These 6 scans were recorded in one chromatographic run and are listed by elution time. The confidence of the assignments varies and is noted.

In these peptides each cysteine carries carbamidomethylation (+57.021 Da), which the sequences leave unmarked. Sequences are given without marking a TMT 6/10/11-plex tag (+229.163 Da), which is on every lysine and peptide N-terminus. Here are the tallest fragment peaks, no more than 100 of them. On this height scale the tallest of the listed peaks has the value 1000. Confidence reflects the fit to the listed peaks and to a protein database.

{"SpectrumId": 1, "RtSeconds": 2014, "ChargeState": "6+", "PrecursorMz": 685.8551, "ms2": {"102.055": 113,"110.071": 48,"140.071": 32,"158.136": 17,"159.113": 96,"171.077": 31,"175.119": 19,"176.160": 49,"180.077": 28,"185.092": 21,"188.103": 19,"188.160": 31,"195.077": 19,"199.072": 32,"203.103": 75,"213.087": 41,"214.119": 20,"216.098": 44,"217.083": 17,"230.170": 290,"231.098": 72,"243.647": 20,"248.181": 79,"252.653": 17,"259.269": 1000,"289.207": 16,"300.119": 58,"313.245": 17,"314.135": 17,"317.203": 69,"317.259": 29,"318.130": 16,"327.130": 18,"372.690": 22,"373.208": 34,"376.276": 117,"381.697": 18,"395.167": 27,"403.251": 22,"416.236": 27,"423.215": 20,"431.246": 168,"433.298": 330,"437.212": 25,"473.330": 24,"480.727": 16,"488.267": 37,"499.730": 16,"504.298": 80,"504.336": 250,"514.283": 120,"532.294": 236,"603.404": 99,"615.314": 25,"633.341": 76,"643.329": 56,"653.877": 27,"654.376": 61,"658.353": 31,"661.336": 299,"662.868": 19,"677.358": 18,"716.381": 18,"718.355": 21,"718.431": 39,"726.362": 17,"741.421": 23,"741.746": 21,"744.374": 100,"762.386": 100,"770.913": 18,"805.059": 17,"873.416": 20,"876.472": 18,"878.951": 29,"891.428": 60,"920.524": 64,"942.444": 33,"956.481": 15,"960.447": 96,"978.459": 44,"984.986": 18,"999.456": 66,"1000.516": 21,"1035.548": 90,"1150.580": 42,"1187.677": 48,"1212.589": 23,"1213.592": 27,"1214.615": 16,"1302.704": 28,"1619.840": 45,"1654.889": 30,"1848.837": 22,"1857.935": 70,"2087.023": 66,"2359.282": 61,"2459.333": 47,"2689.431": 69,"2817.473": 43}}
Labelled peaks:
ion	m/z
y1	376.276
y2	433.298
y3	504.336
y4	603.404
y5	718.431
y7	920.524
y8	1035.548
y9	1150.580
y15	2359.282
y18	2689.431
b1	317.203
b2	431.246
b3	532.294
b4	661.336
b5	762.386
b6	891.428
b7	978.459
b3-H2O	514.283
b4-H2O	643.329
b5-H2O	744.374
b6-H2O	873.416
b7-H2O	960.447
a1	289.207
a2	403.251
a3	504.298
a4	633.341
internal TT-H2O	185.092
internal NT-CO	188.103
internal ES-H2O	199.072
internal TT	203.103
internal TE-H2O	213.087
internal VN	214.119
internal NT	216.098
internal ES	217.083
internal TE	231.098
internal TES-H2O	300.119
internal TES	318.130
internal ENKN[+0.9840]	716.381
immonium E	102.055
immonium H	110.071
intact tag	230.170
Putative IDs:
1. SNTETESVNTETQTHNKENKN[+0.9840]DTTDVAGK, probability 0.90
Matched intensity: 57%
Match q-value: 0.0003

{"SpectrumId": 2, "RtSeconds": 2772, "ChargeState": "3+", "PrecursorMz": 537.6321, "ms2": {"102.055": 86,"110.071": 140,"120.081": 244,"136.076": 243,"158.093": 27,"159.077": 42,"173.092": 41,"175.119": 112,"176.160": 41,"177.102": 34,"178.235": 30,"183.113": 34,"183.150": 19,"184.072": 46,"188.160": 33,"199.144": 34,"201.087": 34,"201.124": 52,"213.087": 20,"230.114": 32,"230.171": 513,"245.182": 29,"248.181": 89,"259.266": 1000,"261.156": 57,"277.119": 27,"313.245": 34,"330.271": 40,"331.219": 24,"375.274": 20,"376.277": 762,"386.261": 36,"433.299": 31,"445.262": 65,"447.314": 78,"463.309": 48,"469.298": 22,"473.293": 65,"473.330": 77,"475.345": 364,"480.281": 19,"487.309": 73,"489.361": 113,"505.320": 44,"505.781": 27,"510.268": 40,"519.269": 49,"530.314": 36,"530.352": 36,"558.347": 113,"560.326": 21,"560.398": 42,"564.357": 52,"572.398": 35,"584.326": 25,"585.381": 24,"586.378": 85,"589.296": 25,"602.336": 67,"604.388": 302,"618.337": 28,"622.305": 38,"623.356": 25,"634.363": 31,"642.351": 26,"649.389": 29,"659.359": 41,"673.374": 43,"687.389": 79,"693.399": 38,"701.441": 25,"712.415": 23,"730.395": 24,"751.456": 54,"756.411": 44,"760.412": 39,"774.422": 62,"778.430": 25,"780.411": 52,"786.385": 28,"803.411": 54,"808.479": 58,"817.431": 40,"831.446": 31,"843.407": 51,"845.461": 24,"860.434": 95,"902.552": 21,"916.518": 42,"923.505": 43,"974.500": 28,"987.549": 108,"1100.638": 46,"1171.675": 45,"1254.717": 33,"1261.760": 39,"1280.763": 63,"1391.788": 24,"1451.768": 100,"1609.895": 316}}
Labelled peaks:
ion	m/z
y1	376.277
y2	489.361
y2^2	245.182
y6	923.505
b1	331.219
b2	445.262
b3	558.347
b4	687.389
b5	774.422
b6	845.461
b7	974.500
y3-CH4SO	572.398
y4-CH4SO	701.441
b5-H2O	756.411
a3	530.352
p	1609.895
immonium E	102.055
intact tag	230.171
Putative IDs:
1. TNLESAEM[+15.9949]IK selected as M+1, probability 0.99
Matched intensity: 30%
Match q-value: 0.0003

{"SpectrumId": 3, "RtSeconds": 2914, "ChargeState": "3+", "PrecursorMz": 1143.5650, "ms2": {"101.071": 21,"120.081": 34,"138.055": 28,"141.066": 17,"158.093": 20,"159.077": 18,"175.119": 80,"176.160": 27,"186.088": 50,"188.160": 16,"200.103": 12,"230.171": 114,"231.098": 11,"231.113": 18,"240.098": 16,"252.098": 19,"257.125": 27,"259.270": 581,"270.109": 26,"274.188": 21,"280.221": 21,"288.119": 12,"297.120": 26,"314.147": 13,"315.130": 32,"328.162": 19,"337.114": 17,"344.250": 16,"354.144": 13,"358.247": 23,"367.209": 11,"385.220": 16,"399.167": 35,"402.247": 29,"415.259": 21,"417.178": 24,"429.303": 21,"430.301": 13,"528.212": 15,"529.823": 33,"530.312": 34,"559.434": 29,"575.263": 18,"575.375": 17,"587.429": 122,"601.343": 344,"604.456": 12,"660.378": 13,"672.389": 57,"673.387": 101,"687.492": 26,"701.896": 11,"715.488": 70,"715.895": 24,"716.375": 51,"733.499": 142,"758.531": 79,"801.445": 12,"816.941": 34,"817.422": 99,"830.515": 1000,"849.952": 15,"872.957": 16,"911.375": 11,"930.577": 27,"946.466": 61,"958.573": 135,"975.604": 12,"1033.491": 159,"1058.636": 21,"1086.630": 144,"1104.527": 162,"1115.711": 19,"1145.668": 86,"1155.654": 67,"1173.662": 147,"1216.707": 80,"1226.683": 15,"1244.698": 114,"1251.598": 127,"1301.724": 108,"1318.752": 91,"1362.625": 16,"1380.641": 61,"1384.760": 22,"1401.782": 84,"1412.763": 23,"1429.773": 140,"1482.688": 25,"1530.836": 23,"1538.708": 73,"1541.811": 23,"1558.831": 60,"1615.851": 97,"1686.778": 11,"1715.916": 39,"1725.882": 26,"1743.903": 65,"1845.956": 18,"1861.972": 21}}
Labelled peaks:
ion	m/z
y1	175.119
y2	274.188
y3	402.247
y5	601.343
y6	716.375
y7	817.422
y8	946.466
y9	1033.491
y10	1104.527
y11	1251.598
y12	1380.641
y14	1538.708
b1	587.429
b2	715.488
b2^2	358.247
b3	830.515
b4	958.573
b5	1086.630
b6	1173.662
b7	1244.698
b8	1301.724
b9	1429.773
b10	1558.831
b11	1615.851
b12	1743.903
y1-NH3	158.093
y3-NH3	385.220
y12-H2O	1362.625
b6-H2O	1155.654
b7-H2O	1226.683
b9-NH3	1412.763
b10-NH3	1541.811
b12-H2O	1725.882
a1	559.434
a2	687.492
a4	930.577
a5	1058.636
a6	1145.668
a7	1216.707
a9	1401.782
a10	1530.836
a12	1715.916
internal SA-H2O	141.066
internal SA	159.077
internal GQ	186.088
internal AQ	200.103
internal TE	231.098
internal QQ	257.125
internal GTE-H2O	270.109
internal GTE	288.119
internal GQQ[+0.9840]	315.130
internal AQQ	328.162
immonium Q	101.071
immonium F	120.081
intact tag	230.171
Putative IDs:
1. KQN[+0.9840]QQSAGQQ[+0.9840]GQFGTEFASETDAQQVR, probability 0.55
2. KQN[+0.9840]QQSAGQ[+0.9840]QGQFGTEFASETDAQQVR, probability 0.40
Too few site-determining ions to place the modification firmly.

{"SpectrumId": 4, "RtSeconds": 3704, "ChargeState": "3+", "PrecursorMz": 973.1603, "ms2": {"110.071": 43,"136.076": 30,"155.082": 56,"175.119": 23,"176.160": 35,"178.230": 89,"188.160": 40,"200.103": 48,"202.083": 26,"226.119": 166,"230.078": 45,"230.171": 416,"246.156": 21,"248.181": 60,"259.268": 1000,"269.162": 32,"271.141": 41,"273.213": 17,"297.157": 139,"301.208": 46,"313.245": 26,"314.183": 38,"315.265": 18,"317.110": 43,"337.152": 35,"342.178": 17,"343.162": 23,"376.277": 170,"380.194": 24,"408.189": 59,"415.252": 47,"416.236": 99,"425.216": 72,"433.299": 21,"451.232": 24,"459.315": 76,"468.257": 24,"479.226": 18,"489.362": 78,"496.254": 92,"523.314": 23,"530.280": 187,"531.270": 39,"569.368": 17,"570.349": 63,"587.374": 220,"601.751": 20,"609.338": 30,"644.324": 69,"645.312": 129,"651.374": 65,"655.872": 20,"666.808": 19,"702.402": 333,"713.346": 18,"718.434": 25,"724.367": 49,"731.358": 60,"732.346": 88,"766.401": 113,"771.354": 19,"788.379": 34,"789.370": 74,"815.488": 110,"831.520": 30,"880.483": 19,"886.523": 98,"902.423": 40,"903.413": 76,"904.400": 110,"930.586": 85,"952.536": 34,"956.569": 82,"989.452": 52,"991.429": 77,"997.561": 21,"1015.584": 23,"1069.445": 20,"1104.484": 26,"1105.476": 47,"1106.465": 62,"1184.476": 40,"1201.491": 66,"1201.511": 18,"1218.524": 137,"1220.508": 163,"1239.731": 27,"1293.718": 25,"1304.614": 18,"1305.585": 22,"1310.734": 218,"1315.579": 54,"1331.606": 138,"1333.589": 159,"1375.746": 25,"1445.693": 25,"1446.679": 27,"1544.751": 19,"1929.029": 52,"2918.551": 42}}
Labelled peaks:
ion	m/z
y1	376.277
y2	523.314
y3	651.374
y4	766.401
y16	1929.029
b1	301.208
b2	415.252
b3	530.280
b4	644.324
b5	731.358
b6	788.379
b7	902.423
b8	989.452
b9	1104.484
b10	1218.524
b11	1331.606
y2-CH4SO	459.315
y3-CH4SO	587.374
y4-CH4SO	702.402
y5-CH4SO	815.488
y6-CH4SO	886.523
y11-CH4SO	1310.734
b5-H2O	713.346
b6-NH3	771.354
b10-NH3	1201.491
a1	273.213
intact tag	230.171
Putative IDs:
1. ANN[+0.9840]NSGNSN[+0.9840]NLLVPGAAQAIDQM[+15.9949]K, probability 0.45
2. AN[+0.9840]NNSGNSN[+0.9840]NLLVPGAAQAIDQM[+15.9949]K, probability 0.35
3. ANN[+0.9840]NSGNSNN[+0.9840]LLVPGAAQAIDQM[+15.9949]K, probability 0.10
4. AN[+0.9840]NNSGNSNN[+0.9840]LLVPGAAQAIDQM[+15.9949]K, probability 0.05
Too few site-determining ions to place the modification firmly.

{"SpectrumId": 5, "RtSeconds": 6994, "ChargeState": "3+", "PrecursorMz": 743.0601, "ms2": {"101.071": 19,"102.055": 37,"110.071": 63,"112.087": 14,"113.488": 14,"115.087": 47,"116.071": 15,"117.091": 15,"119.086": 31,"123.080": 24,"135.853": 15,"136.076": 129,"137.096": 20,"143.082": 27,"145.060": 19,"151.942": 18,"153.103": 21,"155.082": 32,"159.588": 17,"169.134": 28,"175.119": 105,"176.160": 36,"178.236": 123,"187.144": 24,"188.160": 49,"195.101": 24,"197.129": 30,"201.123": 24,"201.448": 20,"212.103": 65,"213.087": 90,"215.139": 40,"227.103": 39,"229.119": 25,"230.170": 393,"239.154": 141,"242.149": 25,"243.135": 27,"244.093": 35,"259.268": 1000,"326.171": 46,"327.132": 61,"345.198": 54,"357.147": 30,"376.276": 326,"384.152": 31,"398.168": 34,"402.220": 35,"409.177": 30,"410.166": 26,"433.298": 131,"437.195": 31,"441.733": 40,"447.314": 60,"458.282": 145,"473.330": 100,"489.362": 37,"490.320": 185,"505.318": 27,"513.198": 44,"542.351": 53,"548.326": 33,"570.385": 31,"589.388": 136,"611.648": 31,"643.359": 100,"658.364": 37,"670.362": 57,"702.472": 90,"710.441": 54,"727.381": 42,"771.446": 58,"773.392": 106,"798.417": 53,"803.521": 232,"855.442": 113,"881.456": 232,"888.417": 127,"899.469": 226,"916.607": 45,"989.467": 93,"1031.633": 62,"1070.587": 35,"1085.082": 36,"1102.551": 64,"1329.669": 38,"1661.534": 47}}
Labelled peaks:
ion	m/z
y1	175.119
y7	773.392
y8	888.417
y9	989.467
y10	1102.551
b1	345.198
b2	458.282
b4	670.362
b5	727.381
b6	798.417
b7	899.469
b7-H2O	881.456
immonium Q	101.071
immonium E	102.055
immonium R-NH3	112.087
intact tag	230.170
Putative IDs:
1. DLPDGATIILTN[+0.9840]NVAEQGR, probability 0.95
Matched intensity: 27%
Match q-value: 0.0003

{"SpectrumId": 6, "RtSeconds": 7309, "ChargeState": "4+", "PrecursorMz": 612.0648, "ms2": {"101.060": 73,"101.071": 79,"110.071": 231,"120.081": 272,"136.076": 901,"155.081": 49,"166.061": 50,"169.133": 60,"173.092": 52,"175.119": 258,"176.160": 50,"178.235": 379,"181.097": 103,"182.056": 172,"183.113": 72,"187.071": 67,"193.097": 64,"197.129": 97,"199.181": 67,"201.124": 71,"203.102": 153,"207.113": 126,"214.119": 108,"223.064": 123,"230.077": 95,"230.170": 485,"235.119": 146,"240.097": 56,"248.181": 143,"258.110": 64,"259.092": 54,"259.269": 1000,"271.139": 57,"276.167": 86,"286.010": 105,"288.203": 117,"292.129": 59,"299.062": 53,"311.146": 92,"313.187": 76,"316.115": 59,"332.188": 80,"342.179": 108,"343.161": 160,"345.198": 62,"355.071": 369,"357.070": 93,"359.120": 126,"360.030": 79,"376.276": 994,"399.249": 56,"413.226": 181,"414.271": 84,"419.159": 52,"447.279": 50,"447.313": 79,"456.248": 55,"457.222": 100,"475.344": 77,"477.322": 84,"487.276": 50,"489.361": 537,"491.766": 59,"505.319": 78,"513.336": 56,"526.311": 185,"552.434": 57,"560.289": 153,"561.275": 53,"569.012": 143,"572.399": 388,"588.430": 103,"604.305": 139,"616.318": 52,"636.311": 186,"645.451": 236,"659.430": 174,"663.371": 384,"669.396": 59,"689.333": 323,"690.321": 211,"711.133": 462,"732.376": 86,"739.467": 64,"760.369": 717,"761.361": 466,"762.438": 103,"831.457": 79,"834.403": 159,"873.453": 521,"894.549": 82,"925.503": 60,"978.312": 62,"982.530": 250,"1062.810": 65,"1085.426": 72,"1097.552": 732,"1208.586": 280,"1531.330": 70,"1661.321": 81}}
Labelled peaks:
ion	m/z
y1	175.119
y2	276.167
y3	413.226
y4	526.311
y5	663.371
y5^2	332.188
y6	762.438
y7	925.503
y8	982.530
y8^2	491.766
y9	1097.552
b3	560.289
b4	689.333
b5	760.369
b6	873.453
y10-NH3	1208.586
y10-H2O^2	604.305
a5	732.376
internal DEA	316.115
internal GYVH	457.222
internal VHLH	487.276
immonium Q	101.071
immonium H	110.071
immonium Y	136.076
intact tag	230.170
Putative IDs:
1. NTDEALLAYQN[+0.9840]GYVHLHTR, probability 0.90
Matched intensity: 37%

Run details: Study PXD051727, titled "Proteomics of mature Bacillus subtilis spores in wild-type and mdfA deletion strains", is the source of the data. Sample organism: Bacillus subtilis PY79. Conditions of this sample: strain: PY79; material: mature spores; extract: high pH reversed-phase peptide fraction; fraction: 2. Digestion was done with trypsin. The instrument used was Orbitrap Fusion.